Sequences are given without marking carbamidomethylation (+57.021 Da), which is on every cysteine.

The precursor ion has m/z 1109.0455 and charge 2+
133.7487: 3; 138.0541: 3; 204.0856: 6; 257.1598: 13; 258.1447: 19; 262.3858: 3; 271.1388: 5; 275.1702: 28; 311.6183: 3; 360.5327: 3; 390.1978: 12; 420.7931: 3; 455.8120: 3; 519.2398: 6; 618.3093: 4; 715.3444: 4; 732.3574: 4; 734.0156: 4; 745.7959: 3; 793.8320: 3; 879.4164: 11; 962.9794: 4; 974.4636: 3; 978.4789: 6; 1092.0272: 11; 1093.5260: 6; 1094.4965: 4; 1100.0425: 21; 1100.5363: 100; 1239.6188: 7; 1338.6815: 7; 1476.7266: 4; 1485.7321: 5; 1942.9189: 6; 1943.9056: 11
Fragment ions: y2 (275.1702), y3 (390.1978), y4 (519.2398), y5 (618.3093), y6 (732.3574), y7 (879.4164), y8 (978.4789), y9 (1093.5260), y12 (1476.7266), b3 (271.1388), b12 (1239.6188), b13 (1338.6815), b14 (1485.7321), b18 (1942.9189), y2-H2O (257.1598), y2-NH3 (258.1447), b18-H2O^2+ (962.9794), precursor-H2O^2+ (1100.0425), precursor-NH3^2+ (1100.5363)
Best hit: QAALAGNDRNIDVFNVEDQK (confidence 99%)
Modifications: none
Chemical formula: C93H149N29O34
Precursor mass error: -2.6 ppm
Intensity explained: 79%
Backbone bonds with an ion: 10 of 19
Protein match: Golgi membrane protein 1 (GOLM1, Q8NBJ4)
Position in protein: 365-384
Species: Homo sapiens

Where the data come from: Origin (species): Homo sapiens. The sample: material: colorectal tissue, microdissected cells (FFPE); clinical group: normal mucosa. Enzyme: trypsin. How were the ions fragmented? By HCD.